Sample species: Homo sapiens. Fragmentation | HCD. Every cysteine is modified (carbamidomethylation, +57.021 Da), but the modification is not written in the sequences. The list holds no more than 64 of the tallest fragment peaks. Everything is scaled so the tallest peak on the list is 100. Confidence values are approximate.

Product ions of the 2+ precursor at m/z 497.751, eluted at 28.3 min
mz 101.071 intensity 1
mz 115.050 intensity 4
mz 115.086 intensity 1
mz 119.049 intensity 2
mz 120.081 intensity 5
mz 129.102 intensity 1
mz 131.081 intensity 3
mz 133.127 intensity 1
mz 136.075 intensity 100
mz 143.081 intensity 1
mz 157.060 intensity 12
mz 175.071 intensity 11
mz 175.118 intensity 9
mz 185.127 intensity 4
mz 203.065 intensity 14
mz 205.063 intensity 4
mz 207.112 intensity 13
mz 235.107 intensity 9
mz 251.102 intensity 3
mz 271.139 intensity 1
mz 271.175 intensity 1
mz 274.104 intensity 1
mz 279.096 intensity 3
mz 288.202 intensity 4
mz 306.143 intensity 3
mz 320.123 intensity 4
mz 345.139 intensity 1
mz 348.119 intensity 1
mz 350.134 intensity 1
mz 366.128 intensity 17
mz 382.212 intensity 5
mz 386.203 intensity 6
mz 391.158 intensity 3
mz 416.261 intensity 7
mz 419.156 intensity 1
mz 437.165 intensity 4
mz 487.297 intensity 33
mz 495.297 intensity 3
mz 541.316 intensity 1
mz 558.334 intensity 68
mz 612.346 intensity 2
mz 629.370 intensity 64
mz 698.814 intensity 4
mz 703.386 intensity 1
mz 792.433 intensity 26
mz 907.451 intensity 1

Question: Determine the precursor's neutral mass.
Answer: The value is 993.487 Da, the product of (m/z − 1.00728) and 2.

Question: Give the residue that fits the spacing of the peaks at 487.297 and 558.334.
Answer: Subtraction gives 71.037, which matches the residue mass of alanine (A) (71.037).

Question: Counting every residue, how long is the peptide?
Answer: Residue count: 9.

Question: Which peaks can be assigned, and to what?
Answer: 175.118 [y1 +R], 288.202 [y2 +L], 416.261 [y3 +Q], 487.297 [y4 +A], 558.334 [y5 +A], 629.370 [y6 +A], 792.433 [y7 +Y], 203.065 [b2 +SD], 366.128 [b3 +Y], 437.165 [b4 +A], 271.175 [y2-NH3], 612.346 [y6-NH3], 348.119 [b3-H2O], 419.156 [b4-H2O], 175.071 [a2], 115.086 [internal-AA-CO], 143.081 [internal-AA], 207.112 [internal-YA-CO], 235.107 [internal-YA], 251.102 [internal-DY-CO], 271.139 [internal-AAQ], 279.096 [internal-DY], 306.143 [internal-YAA], 350.134 [internal-DYA], 101.071 [immonium Q], 136.075 [immonium Y]

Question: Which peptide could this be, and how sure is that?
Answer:
1. SDYAAAQLR (confident)